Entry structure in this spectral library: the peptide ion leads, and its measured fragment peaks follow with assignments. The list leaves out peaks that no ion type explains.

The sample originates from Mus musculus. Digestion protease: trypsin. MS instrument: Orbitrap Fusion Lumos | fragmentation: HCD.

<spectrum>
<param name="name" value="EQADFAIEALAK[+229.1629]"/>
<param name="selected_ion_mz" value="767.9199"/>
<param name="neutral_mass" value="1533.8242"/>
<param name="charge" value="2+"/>
<mz>120.081 157.134 185.128 200.103 201.087 219.113 230.170 235.108 240.098 241.082 243.134 258.109 263.103 311.135 314.171 315.130 329.146 334.140 376.276 385.209 405.177 426.162 427.146 444.173 447.313 560.398 573.231 591.241 631.435 644.268 662.279 742.467 760.477 873.561 944.598 1091.667 1206.693 1277.731</mz>
<intensity>19 3 4 3 4 6 27 5 56 6 5 15 7 23 8 7 6 23 59 5 11 41 4 3 83 54 11 3 69 8 6 18 100 60 42 14 9 8</intensity>
<ann>"Imm-F" "int. AI-CO" "int. AI" "int. QA" "int. EA" "int. FA" "tag ion" "int. DF-CO" "b2-H2O+" "b2-NH3+" "int. IE" "b2+" "int. DF" "b3-H2O+" "int. AIE" "int. QAD" "b3+" "int. ADF" "y1+" "int. AIEA" "int. ADFA" "b4-H2O+" "b4-NH3+" "b4+" "y2+" "y3+" "b5-H2O+" "b5+" "y4+" "b6-H2O+" "b6+" "y5-H2O+" "y5+" "y6+" "y7+" "y8+" "y9+" "y10+"</ann>
</spectrum>
Confidence in the match: secure

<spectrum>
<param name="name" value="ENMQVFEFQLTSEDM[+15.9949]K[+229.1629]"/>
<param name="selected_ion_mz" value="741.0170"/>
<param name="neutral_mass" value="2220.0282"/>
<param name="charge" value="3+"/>
<mz>120.081 226.082 230.170 244.093 357.123 374.150 375.133 376.187 376.276 387.167 405.177 424.187 459.313 485.182 486.166 503.192 523.312 574.340 584.250 585.234 602.261 638.338 703.383 767.381 790.414 854.413 861.345 878.371 891.462 955.460 1004.546 1068.544</mz>
<intensity>100 28 36 40 35 23 13 10 71 15 10 12 71 24 9 13 40 67 21 11 18 47 41 20 96 48 11 14 91 42 33 16</intensity>
<ann>"Imm-F" "b2-H2O+" "tag ion" "b2+" "b3-H2O+" "int. NMQ" "b3+" "int. VFE" "y1+" "int. EFQ-H2O" "int. EFQ" "int. FEF" "y2-CH4SO+" "b4-H2O+" "b4-NH3+" "b4+" "y2+" "y3-CH4SO+" "b5-H2O+" "b5-NH3+" "b5+" "y3+" "y4-CH4SO+" "y4+" "y5-CH4SO+" "y5+" "b7-NH3+" "b7+" "y6-CH4SO+" "y6+" "y7-CH4SO+" "y7+"</ann>
</spectrum>
Confidence in the match: secure

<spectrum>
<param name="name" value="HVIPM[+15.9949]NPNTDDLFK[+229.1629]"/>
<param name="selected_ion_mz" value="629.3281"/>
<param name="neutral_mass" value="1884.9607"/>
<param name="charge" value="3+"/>
<mz>120.081 184.108 209.140 212.103 216.098 230.170 237.135 245.096 262.086 295.140 313.151 314.099 332.109 332.209 350.219 359.139 376.276 428.178 447.272 472.223 523.345 543.205 570.234 594.307 636.429 644.352 680.355 708.350 751.456 848.472 866.483 949.519 950.523 967.530 968.533 1063.561 1064.554 1081.573 1161.608 1250.548</mz>
<intensity>9 3 24 12 2 16 33 12 2 8 4 2 4 54 46 21 64 3 2 4 100 7 4 9 27 5 3 15 20 2 13 2 2 9 9 2 4 3 3 2</intensity>
<ann>"Imm-F" "int. NP-CO" "a2+" "int. NP" "int. NT" "tag ion" "b2+" "int. PM[+15.9949]" "int. M[+15.9949]N" "int. PNT-H2O" "int. PNT" "int. TDD-H2O" "int. TDD" "b3-H2O+" "b3+" "int. PM[+15.9949]N" "y1+" "int. PNTD" "b4+" "int. IPM[+15.9949]N" "y2+" "int. PNTDD" "int. PM[+15.9949]NPN" "b5+" "y3+" "b6-CH4SO+" "a6+" "b6+" "y4+" "y5-H2O+" "y5+" "y6-H2O+" "y6-H2O+ 13C" "y6+" "y6+ 13C" "y7-H2O+" "y7-NH3+" "y7+" "y8-NH3+" "b11+"</ann>
</spectrum>
Confidence in the match: secure

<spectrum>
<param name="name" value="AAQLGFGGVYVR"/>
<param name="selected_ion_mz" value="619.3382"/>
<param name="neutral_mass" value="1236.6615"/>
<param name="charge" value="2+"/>
<mz>120.081 136.076 143.082 158.092 175.119 177.102 200.103 205.097 214.119 214.155 235.144 242.150 243.145 257.161 262.119 263.139 271.140 274.188 313.187 319.140 320.161 377.182 420.224 437.251 536.320 593.341 633.337 650.362 797.430 837.425 854.452 950.510 967.535 1078.567 1095.594</mz>
<intensity>11 6 14 2 16 4 8 2 3 6 5 4 3 5 3 4 17 3 2 4 2 3 8 6 2 7 2 33 25 4 100 2 47 6 3</intensity>
<ann>"Imm-F" "Imm-Y" "b2+" "y1-NH3+" "y1+" "int. GF-CO" "int. AQ" "int. GF" "int. GGV" "int. QL-CO" "int. VY-CO" "int. QL" "a3+" "y2-NH3+" "int. GFG" "int. VY" "b3+" "y2+" "int. AQL" "int. GFGG" "int. GVY" "int. GGVY" "y3-NH3+" "y3+" "y4+" "y5+" "y6-NH3+" "y6+" "y7+" "y8-NH3+" "y8+" "y9-NH3+" "y9+" "y10-NH3+" "y10+"</ann>
</spectrum>
Confidence in the match: secure